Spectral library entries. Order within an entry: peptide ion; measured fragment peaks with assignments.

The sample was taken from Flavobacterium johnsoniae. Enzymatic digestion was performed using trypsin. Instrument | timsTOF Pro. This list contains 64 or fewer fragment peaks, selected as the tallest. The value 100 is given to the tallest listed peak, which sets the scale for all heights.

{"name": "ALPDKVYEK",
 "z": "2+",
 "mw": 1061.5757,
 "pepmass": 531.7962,
 "mass_to_charge": [312.186, 341.181, 357.179, 390.200, 411.249, 411.262, 412.194, 419.754, 419.767, 421.199, 423.252, 424.142, 439.222, 442.218, 452.281, 467.748, 475.247, 476.755, 478.258, 483.282, 487.766, 496.287, 497.279, 506.267, 527.234, 538.287, 558.289, 585.301, 603.315, 603.340, 606.366, 608.418, 624.368, 625.373, 626.427, 633.278, 635.305, 637.336, 648.366, 655.342, 666.347, 666.382, 669.376, 673.323, 695.297, 705.367, 732.346, 733.361, 737.407, 751.367, 754.399, 754.415, 781.403, 781.437, 806.342, 838.513, 840.398, 855.441, 855.464, 861.468, 878.462, 878.494, 917.481, 952.506],
 "rel_int": [2, 3, 2, 3, 3, 2, 3, 3, 3, 3, 2, 2, 4, 2, 3, 4, 2, 16, 2, 1, 3, 2, 3, 2, 2, 7, 2, 3, 5, 2, 2, 2, 2, 3, 2, 2, 5, 3, 2, 19, 2, 6, 3, 2, 2, 2, 6, 7, 2, 4, 2, 4, 14, 2, 2, 2, 5, 3, 1, 2, 100, 5, 2, 4],
 "ion": ["", "internal PDK", "", "", "", "", "", "", "", "", "", "", "y3", "", "", "", "", "", "", "", "y8-NH3++", "", "", "", "", "y4", "", "", "internal PDKVY", "", "b6-H2O", "", "b6", "", "", "", "", "", "y5-H2O", "", "", "y5", "", "", "", "", "", "", "", "", "", "", "y6", "", "", "", "", "", "", "", "y7", "", "", ""]}
Confidence in the match: very strong, 99%

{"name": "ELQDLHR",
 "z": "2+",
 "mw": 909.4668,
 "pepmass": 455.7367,
 "mass_to_charge": [215.143, 228.070, 244.088, 252.144, 279.131, 281.156, 286.140, 312.173, 317.652, 326.162, 353.183, 358.176, 368.168, 375.189, 390.219, 408.239, 422.195, 423.210, 424.191, 425.261, 436.232, 438.222, 446.765, 449.138, 449.221, 458.211, 468.200, 476.231, 478.210, 486.225, 488.221, 494.240, 495.212, 523.264, 524.253, 536.264, 540.290, 542.534, 550.263, 550.282, 551.274, 590.307, 592.278, 597.310, 633.315, 636.298, 650.343, 651.319, 653.363, 661.292, 668.343, 668.372, 668.630, 670.360, 705.338, 710.368, 715.395, 719.335, 735.379, 781.434, 782.394, 783.437, 796.390, 892.464],
 "rel_int": [10, 7, 4, 3, 5, 7, 7, 8, 8, 19, 9, 7, 3, 3, 4, 3, 7, 3, 9, 59, 5, 6, 4, 6, 8, 3, 4, 3, 5, 4, 5, 14, 5, 5, 3, 4, 77, 3, 3, 3, 4, 4, 5, 5, 10, 4, 5, 31, 4, 5, 100, 7, 4, 7, 19, 3, 4, 2, 2, 19, 4, 9, 6, 32],
 "ion": ["a2", "", "", "", "", "", "", "y2", "", "y5-NH3++", "b3-H2O", "", "", "", "", "y3-NH3", "", "", "", "y3", "", "", "", "", "", "", "b4-H2O", "", "", "b4", "", "", "", "y4-NH3", "", "", "y4", "", "", "", "", "", "", "", "", "", "y5-H2O", "y5-NH3", "", "", "y5", "", "", "", "", "", "", "b6-NH3", "", "y6", "", "", "", ""]}
Confidence in the match: strong, 90%

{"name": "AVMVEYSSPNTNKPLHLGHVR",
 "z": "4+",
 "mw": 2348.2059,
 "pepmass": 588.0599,
 "mass_to_charge": [257.127, 259.144, 275.100, 293.123, 304.147, 344.191, 362.134, 423.741, 431.147, 468.266, 489.099, 494.945, 496.234, 502.274, 517.236, 518.951, 530.267, 544.624, 545.578, 547.577, 549.231, 581.343, 594.253, 601.319, 601.653, 606.658, 606.849, 607.321, 607.786, 636.372, 639.001, 651.002, 683.369, 683.688, 727.055, 758.397, 775.821, 780.977, 785.435, 785.939, 815.414, 828.947, 859.475, 910.979, 912.509, 928.548, 955.387, 966.495, 974.383, 974.986, 976.440, 1482.826, 1930.991],
 "rel_int": [13, 9, 9, 16, 3, 11, 8, 19, 11, 21, 14, 39, 11, 5, 10, 6, 8, 5, 17, 18, 5, 27, 12, 12, 17, 3, 6, 36, 3, 28, 11, 17, 14, 6, 18, 14, 13, 2, 12, 20, 13, 19, 8, 8, 7, 40, 7, 9, 3, 20, 5, 100, 77],
 "ion": ["", "", "", "", "", "internal TNK", "", "", "", "y4", "", "y13+++", "", "", "", "", "b5", "", "", "", "", "y5", "", "", "", "", "", "y16+++", "", "y11++", "", "", "y18+++", "", "y19+++", "", "", "", "y14++", "y14++ iso1", "", "y15++", "", "", "", "y8", "", "y17-NH3++", "", "y17++", "", "y13", "y17-H2O"]}
Confidence in the match: very strong, 99%